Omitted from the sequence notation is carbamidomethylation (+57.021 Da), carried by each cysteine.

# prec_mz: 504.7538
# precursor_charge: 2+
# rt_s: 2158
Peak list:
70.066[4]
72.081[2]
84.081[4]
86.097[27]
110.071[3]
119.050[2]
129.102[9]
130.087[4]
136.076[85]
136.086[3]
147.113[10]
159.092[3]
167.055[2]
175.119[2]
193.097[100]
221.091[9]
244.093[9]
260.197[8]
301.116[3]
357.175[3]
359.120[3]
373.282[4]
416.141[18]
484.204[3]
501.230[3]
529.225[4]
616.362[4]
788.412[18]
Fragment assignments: [(147.113, "y(1)"), (260.197, "y(2)"), (373.282, "y(3)"), (616.362, "y(5)"), (788.412, "y(7)"), (221.091, "b(2)"), (129.102, "y(1)-H2O"), (130.087, "y(1)-NH3"), (193.097, "a(2)"), (244.093, "internal DQ"), (301.116, "internal GDQ"), (357.175, "internal QDI"), (359.120, "internal DQD"), (416.141, "internal GDQD"), (84.081, "imm K-NH3"), (86.097, "imm L/I"), (136.076, "imm Y")]
Proposed sequence: GYGDQDILK 50%; or GYGDQDLLK 50%
Precursor neutral mass: 1007.493 Da

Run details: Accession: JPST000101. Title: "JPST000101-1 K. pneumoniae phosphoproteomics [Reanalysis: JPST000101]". Source species: Klebsiella pneumoniae. Sample details: extract: phosphopeptide enrichment. Proteins were subjected to digestion with trypsin. For these measurements the instrument was TripleTOF 5600.